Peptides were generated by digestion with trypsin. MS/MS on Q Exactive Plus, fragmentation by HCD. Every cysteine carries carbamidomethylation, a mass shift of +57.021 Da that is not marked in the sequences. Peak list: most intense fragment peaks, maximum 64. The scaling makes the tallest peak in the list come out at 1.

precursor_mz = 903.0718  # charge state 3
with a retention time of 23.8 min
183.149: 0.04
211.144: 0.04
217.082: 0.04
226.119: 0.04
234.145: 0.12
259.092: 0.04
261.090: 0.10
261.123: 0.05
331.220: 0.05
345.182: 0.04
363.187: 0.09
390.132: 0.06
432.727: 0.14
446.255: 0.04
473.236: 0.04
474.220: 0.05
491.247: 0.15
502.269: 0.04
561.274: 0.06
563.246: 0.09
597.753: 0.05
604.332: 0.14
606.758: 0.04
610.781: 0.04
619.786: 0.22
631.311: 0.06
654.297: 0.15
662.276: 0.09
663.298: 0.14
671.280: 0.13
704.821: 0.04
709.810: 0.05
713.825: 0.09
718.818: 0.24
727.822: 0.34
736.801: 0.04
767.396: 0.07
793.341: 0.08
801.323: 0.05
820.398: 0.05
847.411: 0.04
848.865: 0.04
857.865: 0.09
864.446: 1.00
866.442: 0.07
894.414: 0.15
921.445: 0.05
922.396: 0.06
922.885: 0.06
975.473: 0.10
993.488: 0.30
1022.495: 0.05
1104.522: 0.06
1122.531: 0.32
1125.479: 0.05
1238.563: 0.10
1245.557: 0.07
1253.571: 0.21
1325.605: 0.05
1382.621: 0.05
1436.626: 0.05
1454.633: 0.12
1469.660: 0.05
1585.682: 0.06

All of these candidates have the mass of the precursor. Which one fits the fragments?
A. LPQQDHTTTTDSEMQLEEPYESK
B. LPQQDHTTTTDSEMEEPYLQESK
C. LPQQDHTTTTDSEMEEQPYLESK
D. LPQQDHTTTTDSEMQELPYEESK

Answer: B
Tally of matched b and y ions: 18 for A, 26 for B, 23 for C and 18 for D.

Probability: 0.99
Peaks accounted for:
  183.149 a2
  211.144 b2
  217.082 int(TD)
  226.119 int(PQ)
  234.145 y2
  259.092 int(EE)
  261.090 int(EM)
  261.123 int(PY)
  345.182 y3-18
  363.187 y3
  390.132 int(EME)
  432.727 y7^2+
  473.236 y4-18
  474.220 y4-17
  491.247 y4
  502.269 int(PYLQ)
  604.332 y5
  610.781 b11-18^2+
  619.786 b11^2+
  631.311 int(PYLQE)
  654.297 b12-18^2+
  663.298 b12^2+
  718.818 b13-18^2+
  727.822 b13^2+
  767.396 y6
  793.341 b14^2+
  820.398 b7
  847.411 y7-17
  848.865 b15-18^2+
  857.865 b15^2+
  864.446 y7
  921.445 b8
  922.396 b16^2+
  975.473 y8-18
  993.488 y8
  1022.495 b9
  1104.522 y9-18
  1122.531 y9
  1238.563 b11
  1253.571 y10
  1325.605 b12
  1382.621 y11
  1436.626 b13-18
  1454.633 b13
  1469.660 y12
  1585.682 b14